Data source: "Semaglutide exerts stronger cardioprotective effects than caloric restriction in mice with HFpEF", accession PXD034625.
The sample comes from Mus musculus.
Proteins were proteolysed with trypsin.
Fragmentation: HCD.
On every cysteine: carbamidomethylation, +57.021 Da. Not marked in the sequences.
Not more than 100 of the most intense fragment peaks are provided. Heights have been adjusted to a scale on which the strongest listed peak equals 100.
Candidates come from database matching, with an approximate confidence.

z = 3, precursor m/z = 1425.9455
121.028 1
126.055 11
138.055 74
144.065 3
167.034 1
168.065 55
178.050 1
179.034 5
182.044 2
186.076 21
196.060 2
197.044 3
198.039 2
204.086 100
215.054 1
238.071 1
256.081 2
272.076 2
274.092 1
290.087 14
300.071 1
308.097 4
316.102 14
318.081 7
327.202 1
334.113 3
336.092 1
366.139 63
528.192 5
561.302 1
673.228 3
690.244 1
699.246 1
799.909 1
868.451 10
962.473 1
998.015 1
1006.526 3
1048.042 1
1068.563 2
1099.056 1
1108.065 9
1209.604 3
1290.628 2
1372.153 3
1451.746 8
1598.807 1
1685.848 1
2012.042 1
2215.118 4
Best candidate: VNLSFPSAQSLPASDTHLK, glycosylated (about 2263 Da of glycan, composition uncertain), taking the precursor as the M+1 isotope peak - probable
Observed mass: 4274.815 Da
Fragment ions: 868.451: y8+; 1068.563: y10+; 1451.746: y14+; 1598.807: y15+; 799.909: y15++; 1685.848: y16+; 327.202: b3+; 561.302: b5+; 138.055: ox HexNAc fragment; 144.065: ox HexNAc fragment; 168.065: ox HexNAc-2H2O; 186.076: ox HexNAc-H2O; 204.086: ox HexNAc; 274.092: ox NeuAc-H2O; 366.139: ox HexHexNAc; 528.192: ox Hex2HexNAc; 1006.526: Y0++; 1108.065: Y1++; 1209.604: Y2++; 1290.628: Y3++; 2012.042: Y0+; 2215.118: Y1+